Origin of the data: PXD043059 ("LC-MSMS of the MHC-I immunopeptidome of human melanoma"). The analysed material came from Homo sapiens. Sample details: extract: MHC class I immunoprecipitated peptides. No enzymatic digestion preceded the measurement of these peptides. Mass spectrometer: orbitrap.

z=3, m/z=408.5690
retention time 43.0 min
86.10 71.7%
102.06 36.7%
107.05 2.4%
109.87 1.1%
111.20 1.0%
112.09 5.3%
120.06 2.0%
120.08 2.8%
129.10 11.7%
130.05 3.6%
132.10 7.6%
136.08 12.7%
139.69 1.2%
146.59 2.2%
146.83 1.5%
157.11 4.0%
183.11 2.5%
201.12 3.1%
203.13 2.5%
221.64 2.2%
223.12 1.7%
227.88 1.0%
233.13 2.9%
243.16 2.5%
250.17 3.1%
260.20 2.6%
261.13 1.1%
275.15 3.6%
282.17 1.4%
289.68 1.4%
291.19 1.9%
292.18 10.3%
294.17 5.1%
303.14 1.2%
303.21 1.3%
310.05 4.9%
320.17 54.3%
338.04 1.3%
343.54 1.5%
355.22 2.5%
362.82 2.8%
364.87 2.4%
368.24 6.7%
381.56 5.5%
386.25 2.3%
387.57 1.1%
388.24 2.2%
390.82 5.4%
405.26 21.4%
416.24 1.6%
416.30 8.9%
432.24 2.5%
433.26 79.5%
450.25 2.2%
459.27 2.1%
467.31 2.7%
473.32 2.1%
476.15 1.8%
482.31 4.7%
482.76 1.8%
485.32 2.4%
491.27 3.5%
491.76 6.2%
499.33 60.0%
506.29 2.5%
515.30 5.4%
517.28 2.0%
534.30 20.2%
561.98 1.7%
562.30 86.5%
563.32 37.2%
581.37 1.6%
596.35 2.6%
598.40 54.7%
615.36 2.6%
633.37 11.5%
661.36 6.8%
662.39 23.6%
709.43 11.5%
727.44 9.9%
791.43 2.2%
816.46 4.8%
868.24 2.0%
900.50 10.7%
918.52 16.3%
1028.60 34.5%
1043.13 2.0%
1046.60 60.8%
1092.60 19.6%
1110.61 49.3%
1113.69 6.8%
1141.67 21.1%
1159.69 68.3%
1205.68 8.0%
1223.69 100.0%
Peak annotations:
- y1 +L, 132.10
- y2 +K, 260.20
- y3 +R, 416.30
- y4^2+ +M[+15.9949], 282.17
- y5 +V, 662.39
- y6 +E, 791.43
- y8^2+ +YL, 534.30
- b2 +RY, 320.17
- b3 +L, 433.26
- b4 +E, 562.30
- b5 +V, 661.36
- b7^2+ +M[+15.9949]R, 482.76
- b8 +K, 1092.60
- y4-64, 499.33
- y4-64^2+, 250.17
- y5-64, 598.40
- y6-64, 727.44
- b2-17, 303.14
- b7-64, 900.50
- b8-64, 1028.60
- a2, 292.18
- a3, 405.26
- a5, 633.37
- p, 1223.69
- internal M[+15.9949]RK, 432.24
- imm L/I, 86.10
- imm E, 102.06
- imm R-17, 112.09
- imm Y, 136.08
Peptide matches: {"RYLEVM[+15.9949]RKL": "almost certain, 99%"}
Formula: C54H94N16O14S | Calculated mass: 1222.6856 Da | Mass error: -0.4 ppm | Intensity explained: 63% | Cleavages seen: 8 of 8 | Protein match: Serine/threonine-protein phosphatase 2A activator (PTPA, Q15257) | Taxon: Homo sapiens | Neutral mass: 1222.685 Da